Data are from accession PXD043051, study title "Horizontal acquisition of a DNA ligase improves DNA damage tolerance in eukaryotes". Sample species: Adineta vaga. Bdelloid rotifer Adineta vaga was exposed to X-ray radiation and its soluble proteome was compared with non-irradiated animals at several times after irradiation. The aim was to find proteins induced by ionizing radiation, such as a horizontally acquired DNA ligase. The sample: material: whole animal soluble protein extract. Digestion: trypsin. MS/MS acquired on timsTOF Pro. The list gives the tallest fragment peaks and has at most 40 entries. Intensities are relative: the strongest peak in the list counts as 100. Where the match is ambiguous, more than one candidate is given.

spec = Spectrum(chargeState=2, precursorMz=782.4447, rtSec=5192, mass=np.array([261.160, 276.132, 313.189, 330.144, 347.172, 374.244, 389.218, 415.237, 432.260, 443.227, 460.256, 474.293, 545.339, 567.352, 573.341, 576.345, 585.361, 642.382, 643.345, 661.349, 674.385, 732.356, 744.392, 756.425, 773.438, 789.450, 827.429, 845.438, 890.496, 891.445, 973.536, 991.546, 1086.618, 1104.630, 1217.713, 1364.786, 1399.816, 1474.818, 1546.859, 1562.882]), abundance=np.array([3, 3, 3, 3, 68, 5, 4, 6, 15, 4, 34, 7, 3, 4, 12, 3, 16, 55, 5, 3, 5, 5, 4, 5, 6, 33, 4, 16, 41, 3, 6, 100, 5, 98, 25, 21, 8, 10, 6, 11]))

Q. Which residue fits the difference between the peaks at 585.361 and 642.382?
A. The distance between the peaks is 57.021, which fits the residue mass of glycine (G), 57.021.

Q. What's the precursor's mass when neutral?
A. 1562.875 Da; that is (m/z − 1.00728) times 2.

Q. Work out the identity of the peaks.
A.
ion	m/z
y5	585.361
y6 +G	642.382
y7 +F	789.450
y8 +T	890.496
y9 +T	991.546
y10 +I	1104.630
y11 +I	1217.713
y12 +F	1364.786
b3 +AQF	347.172
b4 +I	460.256
b5 +I	573.341
b6 +T	674.385
y5-H2O	567.352
y9-H2O	973.536
y10-H2O	1086.618
y13-H2O	1474.818
b3-NH3	330.144
b4-NH3	443.227
a4	432.260
precursor-H2O++	773.438
internal-FI	261.160
internal-QF	276.132
internal-FII	374.244
internal-QFI	389.218

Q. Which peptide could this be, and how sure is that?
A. {"AQFIITTFGPDLLK": "99%"}

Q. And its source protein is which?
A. Structural maintenance of chromosomes protein (XAT740_LOCUS9091, A0A814AZ98, Adineta ricciae), residues 1174 to 1187 (other genes whose proteins hold it: 19).

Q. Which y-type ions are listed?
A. y5, y6, y7, y8, y9, y10, y11 and y12.